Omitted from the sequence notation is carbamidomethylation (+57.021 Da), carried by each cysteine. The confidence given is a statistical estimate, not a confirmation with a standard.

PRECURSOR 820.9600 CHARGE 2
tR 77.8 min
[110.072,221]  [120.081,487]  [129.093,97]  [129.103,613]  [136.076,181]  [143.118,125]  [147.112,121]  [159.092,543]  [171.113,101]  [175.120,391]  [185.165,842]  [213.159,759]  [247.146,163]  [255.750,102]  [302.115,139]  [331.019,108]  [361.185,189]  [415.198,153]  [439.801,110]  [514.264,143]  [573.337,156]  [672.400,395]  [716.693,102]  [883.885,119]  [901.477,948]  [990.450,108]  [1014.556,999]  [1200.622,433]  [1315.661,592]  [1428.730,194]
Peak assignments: imm. W (159.092); y1 (175.120); a2 (185.165); b2 (213.159); int. DW (302.115); y3 (361.185); int. IDW (415.198); y5 (573.337); y6 (672.400); y8 (901.477); y9 (1014.556); y10 (1200.622); y11 (1315.661); y12 (1428.730)
Ranking:
* VLIDWINDVLVGER, 0.90
PTMs: none
Elemental formula: C75H121N19O22
Matched intensity: 70%
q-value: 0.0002
From protein: Alpha-parvin (PARVA, Q9NVD7)
Organism: Homo sapiens
Neutral mass: 1639.905 Da
Residues the ladder does not order: V1-L2, N7-D8, L10-V11, G12-E13

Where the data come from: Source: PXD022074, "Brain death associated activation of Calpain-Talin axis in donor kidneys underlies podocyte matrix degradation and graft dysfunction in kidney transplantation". Material from Homo sapiens was analysed. The sample: run type: fraction series; material: kidney cortex biopsy, pooled; fraction: gel slice 15. Protein digestion was performed with trypsin. Measurements were performed with Q Exactive HF as the instrument.